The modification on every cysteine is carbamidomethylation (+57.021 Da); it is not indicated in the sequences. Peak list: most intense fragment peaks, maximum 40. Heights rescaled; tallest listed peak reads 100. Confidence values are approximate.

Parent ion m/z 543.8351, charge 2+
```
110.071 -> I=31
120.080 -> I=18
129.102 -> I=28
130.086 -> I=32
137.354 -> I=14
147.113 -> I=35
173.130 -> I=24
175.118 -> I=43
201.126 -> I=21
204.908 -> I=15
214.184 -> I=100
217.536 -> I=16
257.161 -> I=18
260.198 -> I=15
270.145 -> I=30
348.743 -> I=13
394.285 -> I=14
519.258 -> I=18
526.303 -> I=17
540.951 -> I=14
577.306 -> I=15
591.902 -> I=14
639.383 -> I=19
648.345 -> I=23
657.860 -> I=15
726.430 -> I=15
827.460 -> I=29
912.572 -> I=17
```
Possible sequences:
* RLAANLSTIK (99%)
Chemical formula: C47H87N15O14
Bonds covered: 5 of 9
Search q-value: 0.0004
Stretches of unproven order: R1-N5
Fragment annotation: 147.113 [y1], 260.198 [y2], 526.303 [b5], 639.383 [b6], 726.430 [b7], 827.460 [b8], 129.102 [y1-H2O], 130.086 [y1-NH3]

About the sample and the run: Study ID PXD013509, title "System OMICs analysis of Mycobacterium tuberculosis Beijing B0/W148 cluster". The specimen is from Mycobacterium tuberculosis. Sample conditions: material: cells; medium: Middlebrook 7H9 with OADC; extract: whole-cell lysate, in-gel trypsin digest. Peptides were generated by digestion with trypsin. What were the spectra measured on? Q Exactive.